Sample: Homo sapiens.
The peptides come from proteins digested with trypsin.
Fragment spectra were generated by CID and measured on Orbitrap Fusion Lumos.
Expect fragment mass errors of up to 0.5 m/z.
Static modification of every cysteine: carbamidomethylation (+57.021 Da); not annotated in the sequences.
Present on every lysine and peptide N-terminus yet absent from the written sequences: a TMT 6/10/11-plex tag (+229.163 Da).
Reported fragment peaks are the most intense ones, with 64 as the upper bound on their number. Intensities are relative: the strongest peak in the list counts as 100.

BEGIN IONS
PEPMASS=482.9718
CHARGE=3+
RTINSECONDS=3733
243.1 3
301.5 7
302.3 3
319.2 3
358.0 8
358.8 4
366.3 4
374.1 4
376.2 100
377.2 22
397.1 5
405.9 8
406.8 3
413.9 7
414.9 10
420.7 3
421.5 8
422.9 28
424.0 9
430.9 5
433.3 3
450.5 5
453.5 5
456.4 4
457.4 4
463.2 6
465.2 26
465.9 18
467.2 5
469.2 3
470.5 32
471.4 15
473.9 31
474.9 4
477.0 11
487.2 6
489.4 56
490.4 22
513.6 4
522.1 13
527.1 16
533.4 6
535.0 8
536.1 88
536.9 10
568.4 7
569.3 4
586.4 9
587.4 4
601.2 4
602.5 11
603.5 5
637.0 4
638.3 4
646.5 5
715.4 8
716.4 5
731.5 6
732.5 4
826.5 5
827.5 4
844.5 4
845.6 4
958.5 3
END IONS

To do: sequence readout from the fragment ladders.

At charge 3+, a precursor m/z of 482.9718 gives a neutral mass of 1445.894 Da.

The y series is read from the C-terminus and starts from water plus a proton (19.018):
y1 376.2: +357.2 = K(+229.16)
y2 489.4: +113.2 = L/I
y3 602.5: +113.1 = L/I
y4 715.4: +112.9 = L/I
y5 844.5: +129.1 = E
Taking the last y ion from MH+ leaves 602.4 = residues not identified by this step

We read the b series from the N-terminus, starting from a proton (1.007):
b ion 845.6: +844.6 = residues not identified by this step
b ion 958.5: +112.9 = L/I
Gap between the last b ion and the whole peptide (MH+, less water): 470.4 = perhaps K(+229.16) + L/I (order unknown)

What the steps support is (602.4 Da)ELLLK; they leave the rest open. Mass does not tell L from I, so L stands for either.

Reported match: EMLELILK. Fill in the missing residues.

The gap of 602.4 is [TMT6plex]-EML, calculated 602.330.
Peptide mass: 1445.893 Da (calculated).

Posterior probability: 99%
Peak annotations:
y1+ +K 376.2
y2+ +L 489.4
y3+ +I 602.5
y4+ +L 715.4
y5+ +E 844.5
y5++ 422.9
b5+ 845.6
b6+ +I 958.5
b7++ or y7-H2O++ 536.1
parent-H2O+++ 477.0
y1+ isotope 377.2